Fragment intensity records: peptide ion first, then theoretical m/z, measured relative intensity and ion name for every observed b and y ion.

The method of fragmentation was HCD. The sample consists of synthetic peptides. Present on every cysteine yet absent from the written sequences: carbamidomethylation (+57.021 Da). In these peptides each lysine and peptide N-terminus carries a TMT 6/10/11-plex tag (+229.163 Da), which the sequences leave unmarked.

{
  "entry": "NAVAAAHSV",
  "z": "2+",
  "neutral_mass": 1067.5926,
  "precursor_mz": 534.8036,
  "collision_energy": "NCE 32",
  "masses": [205.118,342.177,413.214,415.250,432.748,476.264,484.251,514.319,555.289,585.356,656.393,727.430,864.489],
  "heights": [5,20,3,4,48,38,2,9,2,15,36,100,2],
  "ion": ["y2","y3","y4","b2","b7++","b8++","y5","b3","y6","b4","b5","b6","b7"]
}

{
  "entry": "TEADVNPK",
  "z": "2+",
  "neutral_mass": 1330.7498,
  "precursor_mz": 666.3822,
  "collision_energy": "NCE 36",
  "masses": [331.218,376.276,460.260,473.328,531.298,587.371,646.325,686.440,745.393,801.467,859.436,872.504,1001.547],
  "heights": [17,14,27,100,10,24,81,40,33,11,57,17,16],
  "ion": ["b1","y1","b2","y2","b3","y3","b4","y4","b5","y5","b6","y6","y7"]
}

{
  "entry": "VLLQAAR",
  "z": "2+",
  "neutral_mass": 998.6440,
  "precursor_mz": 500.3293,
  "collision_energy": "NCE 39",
  "masses": [175.119,246.156,317.193,329.239,442.323,445.252,555.407,558.336,671.420,683.465,754.502,825.540],
  "heights": [100,7,9,52,61,9,54,16,38,44,25,12],
  "ion": ["y1","y2","y3","b1","b2","y4","b3","y5","y6","b4","b5","b6"]
}

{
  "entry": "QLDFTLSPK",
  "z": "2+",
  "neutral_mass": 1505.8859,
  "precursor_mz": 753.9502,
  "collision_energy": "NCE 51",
  "masses": [358.229,376.276,471.313,473.328,560.361,586.340,673.445,733.408,834.456],
  "heights": [97,34,19,44,8,100,1,16,7],
  "ion": ["b1","y1","b2","y2","y3","b3","y4","b4","b5"]
}

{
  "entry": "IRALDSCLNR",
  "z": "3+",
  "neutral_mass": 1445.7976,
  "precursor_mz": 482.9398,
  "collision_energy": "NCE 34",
  "masses": [175.119,250.181,281.642,285.700,289.162,325.158,342.242,343.254,399.755,402.246,443.271,523.287,562.277,579.829,636.850,649.309,683.477,764.336,877.420,948.457],
  "heights": [25,12,2,4,7,2,3,4,100,11,9,39,12,16,29,57,1,16,3,3],
  "ion": ["y1","b2++","y4++","b3++","y2","y5++","b4++","b1","b5++","y3","b6++","b7++","y4","b8++","b9++","y5","b4","y6","y7","y8"]
}

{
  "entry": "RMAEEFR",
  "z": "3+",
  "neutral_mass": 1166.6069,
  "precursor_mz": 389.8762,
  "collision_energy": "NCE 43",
  "masses": [175.119,193.639,259.160,294.678,322.187,359.199,386.271,423.721,451.230,580.273,588.349,651.310,717.392,782.350,846.434],
  "heights": [100,35,6,9,84,32,5,15,25,19,2,24,5,14,2],
  "ion": ["y1","b1++","b2++","b3++","y2","b4++","b1","b5++","y3","y4","b3","y5","b4","y6","b5"]
}

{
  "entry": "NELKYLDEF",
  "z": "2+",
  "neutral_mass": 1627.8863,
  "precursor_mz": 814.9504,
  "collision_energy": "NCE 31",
  "masses": [344.213,472.302,473.256,553.834,586.340,610.376,667.890,732.411,943.598,1043.561,1106.661,1156.645,1285.688],
  "heights": [5,9,10,16,6,19,100,39,4,7,2,7,5],
  "ion": ["b1","b4++","b2","b5++","b3","b6++","b7++","b8++","b4","y6","b5","y7","y8"]
}

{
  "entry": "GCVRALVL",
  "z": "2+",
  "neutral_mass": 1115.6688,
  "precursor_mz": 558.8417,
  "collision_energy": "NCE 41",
  "masses": [132.102,231.170,287.192,351.700,387.218,443.760,447.222,493.294,546.291,571.393,670.461,702.392,773.429,830.492,886.513],
  "heights": [12,39,12,100,41,53,61,26,39,4,7,4,3,8,5],
  "ion": ["y1","y2","b1","b4++","b5++","b6++","b2","b7++","b3","y5","y6","b4","b5","y7","b6"]
}